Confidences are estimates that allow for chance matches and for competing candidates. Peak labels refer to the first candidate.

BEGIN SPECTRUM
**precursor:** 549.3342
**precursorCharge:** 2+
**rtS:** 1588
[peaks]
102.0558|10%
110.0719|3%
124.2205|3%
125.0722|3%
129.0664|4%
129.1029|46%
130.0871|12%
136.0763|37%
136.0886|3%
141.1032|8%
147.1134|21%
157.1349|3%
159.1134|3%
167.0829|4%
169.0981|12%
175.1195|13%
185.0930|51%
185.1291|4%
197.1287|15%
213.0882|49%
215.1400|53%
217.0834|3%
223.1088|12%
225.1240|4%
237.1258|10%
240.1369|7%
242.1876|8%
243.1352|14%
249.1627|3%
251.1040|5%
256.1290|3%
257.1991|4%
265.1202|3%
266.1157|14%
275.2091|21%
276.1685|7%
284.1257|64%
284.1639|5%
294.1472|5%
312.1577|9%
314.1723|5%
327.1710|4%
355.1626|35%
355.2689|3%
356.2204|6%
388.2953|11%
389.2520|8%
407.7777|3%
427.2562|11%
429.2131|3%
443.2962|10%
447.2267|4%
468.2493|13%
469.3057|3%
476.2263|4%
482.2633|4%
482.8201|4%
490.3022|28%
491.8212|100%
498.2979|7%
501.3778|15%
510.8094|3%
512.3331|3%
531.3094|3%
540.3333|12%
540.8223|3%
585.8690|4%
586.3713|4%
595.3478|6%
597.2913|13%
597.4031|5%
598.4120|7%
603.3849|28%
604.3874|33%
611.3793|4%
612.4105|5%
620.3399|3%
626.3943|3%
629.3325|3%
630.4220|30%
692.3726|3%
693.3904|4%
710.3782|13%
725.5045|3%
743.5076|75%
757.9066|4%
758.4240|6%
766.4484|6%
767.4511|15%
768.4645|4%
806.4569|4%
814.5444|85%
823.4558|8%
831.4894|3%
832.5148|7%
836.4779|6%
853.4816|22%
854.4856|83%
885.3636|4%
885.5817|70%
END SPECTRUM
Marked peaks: y1 +K = 147.1134; y2 +K = 275.2091; y3 +L = 388.2953; y4 +L = 501.3778; y5 +E = 630.4220; y6 +L = 743.5076; y7 +A = 814.5444; y7²⁺ = 407.7777; y8 +A = 885.5817; y8²⁺ = 443.2962; y9²⁺ +P = 491.8212; b2 +DP = 213.0882; b3 +A = 284.1257; b4 +A = 355.1626; b5 +L = 468.2493; b6 +E = 597.2913; b7 +L = 710.3782; b8 +L = 823.4558; y1-H2O = 129.1029; y1-NH3 = 130.0871; y2-H2O = 257.1991; y5-H2O = 612.4105; y9-H2O²⁺ = 482.8201; b3-H2O = 266.1157; b7-H2O = 692.3726; a2 = 185.0930; a3 = 256.1290; a4 = 327.1710; p-H2O²⁺ = 540.3333; p-NH3²⁺ = 540.8223; internal PA-CO = 141.1032; internal AL-CO = 157.1349; internal PA = 169.0981; internal AL = 185.1291; internal LE-CO = 215.1400; internal LE-H2O = 225.1240; internal PAA = 240.1369; internal LK = 242.1876; internal LE = 243.1352; internal ALE = 314.1723; internal LEL = 356.2204; internal ALEL = 427.2562; internal LELL = 469.3057; internal PAALE = 482.2633; internal PAALEL = 595.3478; imm(E) = 102.0558
Peptide candidates: {"DPAALELLKK": "99%"}
Mods: none; Chemical formula: C50H88N12O15; Precursor error: +4.2 ppm; Share of listed intensity explained: 66%; Cleavages seen: 9 of 9; Neutral mass: 1096.654 Da; Order taken from the database: none

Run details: Organism(s): Acididesulfobacillus acetoxydans. Sample conditions: strain: DSM 29876; material: cells; medium: anoxic basal medium with glycerol and yeast extract; time: mid-exponential phase; treatment: sulfate as electron acceptor (20 mM sulfate). The proteins were cleaved with trypsin. The measurements used Orbitrap Exploris 480 as the mass spectrometer and HCD for fragmentation.